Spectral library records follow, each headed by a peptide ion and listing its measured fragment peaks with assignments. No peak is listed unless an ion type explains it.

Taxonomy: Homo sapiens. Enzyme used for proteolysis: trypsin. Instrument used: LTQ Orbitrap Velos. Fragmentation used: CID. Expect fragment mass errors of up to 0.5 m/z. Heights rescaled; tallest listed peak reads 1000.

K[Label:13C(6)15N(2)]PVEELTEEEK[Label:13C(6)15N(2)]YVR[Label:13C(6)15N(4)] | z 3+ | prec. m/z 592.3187
[447.30,259] y3+
[486.05,71] y7++
[536.39,193] y8++
[563.33,132] a5+
[565.39,344] y4-H2O+
[657.56,79] y10++
[704.51,76] b6+
[712.48,209] y5+
[713.39,78] y5+ M+1
[722.34,171] y11++
[762.57,75] y12-H2O++
[771.63,330] y12++
[820.08,1000] y13++
[841.47,120] y6+
[970.48,98] y7+
[1071.65,77] y8+
Estimated confidence: high

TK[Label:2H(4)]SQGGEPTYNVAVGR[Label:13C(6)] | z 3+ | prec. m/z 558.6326
[238.19,100] y2+
[337.28,172] y3+
[408.30,1000] y4+
[409.31,163] y4+ M+1
[491.90,590] y9++
[507.31,361] y5+
[508.34,106] y5+ M+1
[621.37,542] y6+
[622.31,149] y6+ M+1
[692.30,242] b7+
[784.42,90] y7+
[890.40,110] b9+
Estimated confidence: high